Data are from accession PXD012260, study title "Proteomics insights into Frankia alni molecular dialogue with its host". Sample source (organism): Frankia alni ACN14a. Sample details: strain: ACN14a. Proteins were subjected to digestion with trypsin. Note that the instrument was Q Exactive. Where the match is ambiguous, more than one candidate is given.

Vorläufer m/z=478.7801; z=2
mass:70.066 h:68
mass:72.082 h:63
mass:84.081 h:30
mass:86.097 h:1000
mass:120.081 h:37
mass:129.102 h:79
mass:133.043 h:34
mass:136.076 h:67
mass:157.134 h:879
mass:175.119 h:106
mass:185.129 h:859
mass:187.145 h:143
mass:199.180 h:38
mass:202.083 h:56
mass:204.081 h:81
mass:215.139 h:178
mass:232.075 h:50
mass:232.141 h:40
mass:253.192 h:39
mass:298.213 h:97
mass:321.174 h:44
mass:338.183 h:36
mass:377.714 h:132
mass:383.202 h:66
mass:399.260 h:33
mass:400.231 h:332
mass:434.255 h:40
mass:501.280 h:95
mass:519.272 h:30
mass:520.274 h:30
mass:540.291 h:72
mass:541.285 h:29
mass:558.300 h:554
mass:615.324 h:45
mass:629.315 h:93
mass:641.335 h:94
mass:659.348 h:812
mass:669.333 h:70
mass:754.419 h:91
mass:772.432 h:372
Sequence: ALLTGTPAGR
ID confidence: 99%
Alternatives: none in contention
Modifications: none
Molecular formula: C41H73N13O13
Theoretical neutral mass: 955.5451 Da
Error: +0.6 ppm
Explained intensity: 87%
Bonds covered: 7 of 9
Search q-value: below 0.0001
Measured neutral mass: 955.546 Da
Fragment ions:
- P immonium, 70.07
- L/I immonium, 86.10
- a(2), 157.13
- y(1), 175.12
- b(2), 185.13
- int(LT-CO), 187.15
- int(LT), 215.14
- y(2), 232.14
- b(3), 298.21
- y(7)-H2O++, 321.17
- y(8)-H2O++, 377.71
- y(4)-NH3, 383.20
- b(4), 399.26
- y(4), 400.23
- y(9)-H2O++, 434.26
- y(5), 501.28
- y(6)-H2O, 540.29
- y(6), 558.30
- y(7)-H2O, 641.34
- y(7), 659.35
- y(8)-H2O, 754.42
- y(8), 772.43